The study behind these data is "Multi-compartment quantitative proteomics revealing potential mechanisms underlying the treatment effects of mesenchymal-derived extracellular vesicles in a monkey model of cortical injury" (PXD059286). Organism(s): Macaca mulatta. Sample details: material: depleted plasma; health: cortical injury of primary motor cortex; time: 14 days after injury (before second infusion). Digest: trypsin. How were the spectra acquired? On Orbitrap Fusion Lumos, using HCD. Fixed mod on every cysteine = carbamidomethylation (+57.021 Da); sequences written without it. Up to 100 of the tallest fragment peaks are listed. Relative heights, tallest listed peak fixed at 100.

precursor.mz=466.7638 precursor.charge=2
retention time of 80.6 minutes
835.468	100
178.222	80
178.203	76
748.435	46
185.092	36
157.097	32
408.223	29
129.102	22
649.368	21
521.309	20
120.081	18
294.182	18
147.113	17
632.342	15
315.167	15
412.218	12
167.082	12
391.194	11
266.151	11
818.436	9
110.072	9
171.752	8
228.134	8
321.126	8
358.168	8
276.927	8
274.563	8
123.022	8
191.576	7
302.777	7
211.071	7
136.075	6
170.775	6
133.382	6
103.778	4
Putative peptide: PSVQINFK 0.99
Modifications: none
Calculated monoisotopic mass: 931.5127 Da
Precursor error: +0.4 ppm
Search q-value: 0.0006
Cleavage: one end was not made by the enzyme
Order not fixed by the main ion series: none
Ion assignments:
ion	m/z
y1	147.11
y2	294.18
y3	408.22
y4	521.31
y5	649.37
y6	748.44
y7	835.47
b2	185.09
b4	412.22
y1-H2O	129.10
y3-NH3	391.19
y5-NH3	632.34
y7-NH3	818.44
b2-H2O	167.08
b3-H2O	266.15
a2	157.10
internal VQ	228.13
internal SVQ	315.17
immonium F	120.08